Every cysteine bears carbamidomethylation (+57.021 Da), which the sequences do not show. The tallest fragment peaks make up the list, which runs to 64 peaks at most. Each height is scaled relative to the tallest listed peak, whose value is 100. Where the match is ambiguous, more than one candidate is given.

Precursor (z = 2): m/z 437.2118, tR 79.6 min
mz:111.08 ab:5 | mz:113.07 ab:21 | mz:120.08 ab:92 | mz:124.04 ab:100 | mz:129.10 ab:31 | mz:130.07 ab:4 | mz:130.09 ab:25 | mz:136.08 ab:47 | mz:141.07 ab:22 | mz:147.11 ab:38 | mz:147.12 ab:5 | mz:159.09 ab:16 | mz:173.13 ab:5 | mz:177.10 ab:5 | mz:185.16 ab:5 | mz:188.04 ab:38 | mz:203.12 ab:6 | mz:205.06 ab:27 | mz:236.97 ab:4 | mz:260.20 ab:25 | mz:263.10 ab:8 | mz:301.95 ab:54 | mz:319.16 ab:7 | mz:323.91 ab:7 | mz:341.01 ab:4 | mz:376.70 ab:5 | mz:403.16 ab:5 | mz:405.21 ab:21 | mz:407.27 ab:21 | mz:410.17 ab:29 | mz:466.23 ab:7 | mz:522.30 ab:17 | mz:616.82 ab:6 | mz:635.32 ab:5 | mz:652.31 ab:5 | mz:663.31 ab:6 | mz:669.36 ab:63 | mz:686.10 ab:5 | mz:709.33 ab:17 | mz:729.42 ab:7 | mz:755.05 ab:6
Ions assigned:
- y1+, 147.11
- y2+, 260.20
- y3+, 407.27
- y4+, 522.30
- y5+, 669.36
- b2+, 205.06
- y1-H2O+, 129.10
- y1-NH3+, 130.09
- b2-CH4SO+, 141.07
- b4-CH4SO+, 403.16
- b6-CH4SO+, 663.31
- p-CH4SO++, 405.21
- int FDF, 410.17
- imm(F), 120.08
Sequence: GM[Oxidation]FDFLK
Conf.: 0.99
Modified residues: oxidation on M2; Formula: C41H60N8O11S; Explained intensity: 51%; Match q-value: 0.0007; Observed mass: 872.409 Da

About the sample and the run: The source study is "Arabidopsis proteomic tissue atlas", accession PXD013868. Source organism: Arabidopsis thaliana. Enzyme: trypsin. Data were collected with HCD fragmentation on Q Exactive HF.